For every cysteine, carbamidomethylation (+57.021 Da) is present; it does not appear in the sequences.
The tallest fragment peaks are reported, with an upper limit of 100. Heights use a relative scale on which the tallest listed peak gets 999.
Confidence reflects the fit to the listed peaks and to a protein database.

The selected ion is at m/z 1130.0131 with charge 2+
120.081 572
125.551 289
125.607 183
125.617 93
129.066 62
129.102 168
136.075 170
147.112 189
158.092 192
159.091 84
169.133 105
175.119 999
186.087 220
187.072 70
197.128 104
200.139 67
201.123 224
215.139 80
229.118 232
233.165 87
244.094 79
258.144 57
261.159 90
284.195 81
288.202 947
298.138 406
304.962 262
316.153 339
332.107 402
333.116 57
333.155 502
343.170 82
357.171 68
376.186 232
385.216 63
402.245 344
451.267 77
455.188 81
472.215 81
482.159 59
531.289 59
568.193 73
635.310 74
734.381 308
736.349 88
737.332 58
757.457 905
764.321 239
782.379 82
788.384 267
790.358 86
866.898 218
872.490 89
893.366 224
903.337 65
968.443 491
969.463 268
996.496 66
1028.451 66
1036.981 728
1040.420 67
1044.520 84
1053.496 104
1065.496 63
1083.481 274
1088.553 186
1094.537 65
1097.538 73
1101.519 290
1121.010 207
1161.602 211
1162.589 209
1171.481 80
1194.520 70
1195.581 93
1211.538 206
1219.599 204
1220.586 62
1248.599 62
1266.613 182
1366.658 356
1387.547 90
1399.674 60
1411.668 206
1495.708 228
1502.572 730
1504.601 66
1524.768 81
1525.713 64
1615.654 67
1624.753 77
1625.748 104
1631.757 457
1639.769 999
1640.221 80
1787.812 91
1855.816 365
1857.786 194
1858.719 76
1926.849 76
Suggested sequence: ADREYEEFMSEDLLENIR (99%)
Mods: none; Error: -2.0 ppm; Protein: Kinetochore protein NDC80 homolog (Ndc80, Q9D0F1); Organism: Mus musculus; Observed mass: 2258.012 Da
Annotation:
- y1, 175.119
- y2, 288.202
- y6, 757.457
- b12, 1502.572
- y16(2+), 1036.981
- imm. F, 120.081
- internal-SED, 332.107
- y11, 1366.658
- y3, 402.245
- b6, 764.321
- internal-DL, 229.118
- y12, 1495.708
- b7, 893.366
- internal-DL-CO, 201.123
- precursor-H2O(2+), 1121.010
- y10, 1219.599
- b15, 1857.786
- y1-NH3, 158.092
- y9, 1088.553
- imm. Y, 136.075
- y13 13C, 1625.748
- y14, 1787.812
- b11, 1387.547
- y7, 872.490
- b3, 343.170
- b4, 472.215
- b4-NH3, 455.188
- b9, 1171.481
- internal-EN, 244.094
- y13, 1624.753
- b2, 187.072
- b13, 1615.654
- y3-NH3, 385.216
- y4, 531.289

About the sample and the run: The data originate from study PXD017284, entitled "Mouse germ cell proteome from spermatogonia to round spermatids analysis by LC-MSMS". The sample under study is from Mus musculus. Sample details: material: male germ cells; time: round spermatids; fraction: fraction 1. Digestion: trypsin. The mass spectrometer used was Q Exactive HF, with HCD as the fragmentation method.